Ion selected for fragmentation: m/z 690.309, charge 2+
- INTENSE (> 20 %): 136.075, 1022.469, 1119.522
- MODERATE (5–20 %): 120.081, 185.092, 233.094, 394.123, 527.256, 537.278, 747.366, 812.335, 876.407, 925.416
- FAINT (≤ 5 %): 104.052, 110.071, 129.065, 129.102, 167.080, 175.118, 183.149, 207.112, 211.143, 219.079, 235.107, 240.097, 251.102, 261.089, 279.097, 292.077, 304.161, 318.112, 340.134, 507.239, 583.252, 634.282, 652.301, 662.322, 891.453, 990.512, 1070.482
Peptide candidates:
#1 EMPPLC[+57.0215]DGFGTR 0.99
Modified residues: carbamidomethylation on C6
Calculated mass: 1378.6010 Da
Matched intensity: 66%
Cleavages seen: 7 of 11
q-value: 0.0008
Peak assignments: 104.052 -> imm M | 120.081 -> imm F | 175.118 -> y1 | 183.149 -> int(PL-CO) | 211.143 -> int(PL) | 233.094 -> a2 | 261.089 -> b2 | 340.134 -> b3-H2O | 537.278 -> y5 | 583.252 -> int(PPLC[+57.0215]D) | 652.301 -> y6 | 812.335 -> y7 | 925.416 -> y8 | 1022.469 -> y9 | 1119.522 -> y10

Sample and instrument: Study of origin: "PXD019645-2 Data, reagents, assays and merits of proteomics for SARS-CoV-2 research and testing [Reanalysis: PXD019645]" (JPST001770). Proteolysis: trypsin. The peptides were measured on Orbitrap Fusion Lumos.